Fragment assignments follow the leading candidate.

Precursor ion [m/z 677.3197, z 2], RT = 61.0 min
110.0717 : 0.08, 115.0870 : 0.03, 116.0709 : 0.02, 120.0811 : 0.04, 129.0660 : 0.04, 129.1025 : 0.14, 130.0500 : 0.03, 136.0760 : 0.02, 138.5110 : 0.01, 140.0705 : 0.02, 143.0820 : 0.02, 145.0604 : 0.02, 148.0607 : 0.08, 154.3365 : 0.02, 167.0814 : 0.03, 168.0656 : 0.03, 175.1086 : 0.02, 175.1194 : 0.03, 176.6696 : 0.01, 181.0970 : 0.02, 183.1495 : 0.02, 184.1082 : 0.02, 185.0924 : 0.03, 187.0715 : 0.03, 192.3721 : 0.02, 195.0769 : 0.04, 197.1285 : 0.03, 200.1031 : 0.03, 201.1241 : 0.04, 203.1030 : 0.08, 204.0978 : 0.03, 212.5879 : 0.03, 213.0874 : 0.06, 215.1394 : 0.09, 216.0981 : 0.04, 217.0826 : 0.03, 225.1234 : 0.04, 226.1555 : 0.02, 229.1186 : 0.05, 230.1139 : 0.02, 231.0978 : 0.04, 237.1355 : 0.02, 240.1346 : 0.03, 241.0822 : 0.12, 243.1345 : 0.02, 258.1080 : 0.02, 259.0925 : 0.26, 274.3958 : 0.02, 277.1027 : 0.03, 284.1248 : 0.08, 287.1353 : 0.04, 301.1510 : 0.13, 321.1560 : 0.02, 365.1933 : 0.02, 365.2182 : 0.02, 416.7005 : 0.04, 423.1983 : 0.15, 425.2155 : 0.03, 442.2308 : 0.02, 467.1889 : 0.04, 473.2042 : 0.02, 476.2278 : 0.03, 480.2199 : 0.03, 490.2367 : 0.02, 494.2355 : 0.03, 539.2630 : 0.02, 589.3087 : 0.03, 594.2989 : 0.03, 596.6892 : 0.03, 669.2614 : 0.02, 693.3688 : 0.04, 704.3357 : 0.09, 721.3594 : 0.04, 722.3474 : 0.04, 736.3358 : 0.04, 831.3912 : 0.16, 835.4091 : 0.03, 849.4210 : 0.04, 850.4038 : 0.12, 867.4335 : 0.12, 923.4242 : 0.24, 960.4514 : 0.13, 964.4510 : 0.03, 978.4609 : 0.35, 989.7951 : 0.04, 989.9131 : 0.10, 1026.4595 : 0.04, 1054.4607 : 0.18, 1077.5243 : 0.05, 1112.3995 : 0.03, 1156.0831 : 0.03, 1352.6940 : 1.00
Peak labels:
y1 +E	148.0607
y2 +E	277.1027
y9	1054.4607
b2 +EL	243.1345
b5 +GGH	494.2355
b7 +LD	722.3474
b8 +Q	850.4038
b9 +Q	978.4609
b10 +V	1077.5243
b10(2+)	539.2630
y1-H2O	130.0500
y2-H2O	259.0925
b2-H2O	225.1234
b5-H2O	476.2278
b6-H2O	589.3087
b7-H2O	704.3357
b8-H2O(2+)	416.7005
b9-H2O	960.4514
a2	215.1394
int. LGGH	365.1933
int. GHLD	423.1983
imm. H	110.0717
Possible identities:
* ELGGHLDQQVEE | 0.99
Mods: none; Chemical formula: C56H88N16O23; Calculated monoisotopic mass: 1352.6208 Da; Precursor error: +3.0 ppm; Explained intensity: 33%; Bond coverage: 8 of 11; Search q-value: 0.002; From protein: Apolipoprotein A-IV (APOA4, P06727); Location: 291-302

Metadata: The sample comes from Homo sapiens. Sample conditions: material: wound fluid; method: Q Exactive HF-X, label free, data-dependent acquisition. These peptides were analyzed without prior protease digestion.